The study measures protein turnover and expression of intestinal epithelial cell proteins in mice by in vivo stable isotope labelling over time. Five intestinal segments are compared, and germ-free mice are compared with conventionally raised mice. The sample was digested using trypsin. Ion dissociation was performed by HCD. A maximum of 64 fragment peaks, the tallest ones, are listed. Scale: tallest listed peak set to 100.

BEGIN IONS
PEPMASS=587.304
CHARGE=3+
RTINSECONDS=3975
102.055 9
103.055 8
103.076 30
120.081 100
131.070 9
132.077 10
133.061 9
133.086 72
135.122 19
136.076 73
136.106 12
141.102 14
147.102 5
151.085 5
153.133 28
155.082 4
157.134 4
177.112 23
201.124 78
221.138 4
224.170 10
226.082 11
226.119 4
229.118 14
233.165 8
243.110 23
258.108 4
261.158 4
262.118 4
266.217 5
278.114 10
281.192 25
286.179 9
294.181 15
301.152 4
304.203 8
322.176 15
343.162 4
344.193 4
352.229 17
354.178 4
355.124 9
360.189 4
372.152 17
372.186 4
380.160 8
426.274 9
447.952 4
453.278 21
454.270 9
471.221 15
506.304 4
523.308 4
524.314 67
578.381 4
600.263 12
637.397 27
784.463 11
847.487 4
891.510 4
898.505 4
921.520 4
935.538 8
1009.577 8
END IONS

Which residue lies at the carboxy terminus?
Lysine, i.e. K.

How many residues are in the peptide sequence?
16 residues in total.

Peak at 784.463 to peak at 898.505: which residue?
The observed gap, 114.042, agrees with the residue mass of asparagine (N), 114.043.

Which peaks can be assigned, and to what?
102.06 is imm(E), 120.08 is imm(F), 135.12 is y1-H2O, 136.08 is imm(Y), 136.11 is y1-NH3, 153.13 is y1, 201.12 is a2, 224.17 is y2, 229.12 is b2, 233.17 is internal-FL-CO, 243.11 is internal-NQ, 258.11 is internal-QE, 261.16 is internal-FL, 262.12 is internal-NF, 278.11 is internal-YN, 281.19 is y3, 301.15 is internal-ATAG, 343.16 is b3, 352.23 is y4, 372.15 is internal-NQE, 453.28 is y5, 471.22 is b4, 506.30 is y6-H2O, 524.31 is y6, 600.26 is b5, 637.40 is y7, 784.46 is y8, 898.51 is y9

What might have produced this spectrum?
DINQEVYNFLATAGAK(+6)
Certainty: 99%

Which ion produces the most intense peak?
Ion: imm(F). m/z: 120.081. Corresponds to the immonium ion of phenylalanine.

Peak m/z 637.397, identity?
The signal at m/z 637.397 corresponds to y7, namely the last 7 residues (LATAGAK), charge 1+.